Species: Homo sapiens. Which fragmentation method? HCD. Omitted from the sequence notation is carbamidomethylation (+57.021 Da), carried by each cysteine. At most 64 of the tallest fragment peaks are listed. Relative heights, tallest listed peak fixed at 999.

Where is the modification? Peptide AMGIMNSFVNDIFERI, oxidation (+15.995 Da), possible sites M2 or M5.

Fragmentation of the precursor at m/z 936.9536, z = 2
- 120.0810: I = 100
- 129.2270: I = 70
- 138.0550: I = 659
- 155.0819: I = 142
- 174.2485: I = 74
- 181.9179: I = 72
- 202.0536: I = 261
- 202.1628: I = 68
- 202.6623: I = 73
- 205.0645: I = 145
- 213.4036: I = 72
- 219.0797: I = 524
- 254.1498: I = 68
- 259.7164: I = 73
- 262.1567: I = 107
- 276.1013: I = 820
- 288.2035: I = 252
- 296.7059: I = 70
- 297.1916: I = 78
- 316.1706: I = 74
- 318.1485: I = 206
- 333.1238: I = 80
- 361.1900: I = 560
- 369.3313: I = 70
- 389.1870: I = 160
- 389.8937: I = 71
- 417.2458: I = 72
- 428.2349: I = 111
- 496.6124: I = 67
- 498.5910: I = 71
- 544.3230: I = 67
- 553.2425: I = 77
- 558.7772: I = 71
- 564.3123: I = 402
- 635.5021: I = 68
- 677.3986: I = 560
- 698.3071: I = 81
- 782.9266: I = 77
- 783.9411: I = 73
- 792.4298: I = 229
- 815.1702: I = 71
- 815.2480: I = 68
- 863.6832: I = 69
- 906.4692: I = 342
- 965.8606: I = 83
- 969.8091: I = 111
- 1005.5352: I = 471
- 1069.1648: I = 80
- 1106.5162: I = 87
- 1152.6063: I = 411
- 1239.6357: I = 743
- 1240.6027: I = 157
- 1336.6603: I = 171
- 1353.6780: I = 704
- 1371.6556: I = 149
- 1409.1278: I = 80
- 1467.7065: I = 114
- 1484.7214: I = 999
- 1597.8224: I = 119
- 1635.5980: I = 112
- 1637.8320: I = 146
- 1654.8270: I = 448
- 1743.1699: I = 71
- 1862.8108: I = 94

Site: M2. Peptide: AM[+15.9949]GIMNSFVNDIFERI. It is M2, and not M5, that fits b2 at 219.0797, b3 at 276.1013 and y12 at 1484.7214.

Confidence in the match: 0.99
Explained peaks: 120.0810 F immonium, 155.0819 b2-64, 205.0645 int M[+15.9949]G, 219.0797 b2, 276.1013 b3, 288.2035 y2, 318.1485 int M[+15.9949]GI, 333.1238 int MNS, 361.1900 a4, 389.1870 b4, 417.2458 y3, 564.3123 y4, 677.3986 y5, 792.4298 y6, 906.4692 y7, 1005.5352 y8, 1152.6063 y9, 1239.6357 y10, 1336.6603 y11-17, 1353.6780 y11, 1467.7065 y12-17, 1484.7214 y12, 1654.8270 y14